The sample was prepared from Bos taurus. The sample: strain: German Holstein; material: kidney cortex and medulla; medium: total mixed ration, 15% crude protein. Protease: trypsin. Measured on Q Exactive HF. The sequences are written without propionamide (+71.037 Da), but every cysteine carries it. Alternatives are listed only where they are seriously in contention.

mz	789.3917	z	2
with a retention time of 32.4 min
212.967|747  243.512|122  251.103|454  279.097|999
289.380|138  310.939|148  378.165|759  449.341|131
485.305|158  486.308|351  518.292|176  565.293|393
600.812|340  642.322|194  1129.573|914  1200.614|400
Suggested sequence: DYVAPTANLDQKDK, very likely
Formula: C68H108N18O25; Explained intensity: 69%; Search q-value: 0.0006; Protein: Staphylococcal nuclease domain-containing protein 1 (SND1, Q863B3); Location: 328-341; Organism: Bos taurus
Marked peaks:
518.292 → y4
1129.573 → y10
565.293 → y10++
1200.614 → y11
600.812 → y11++
279.097 → b2
378.165 → b3
251.103 → a2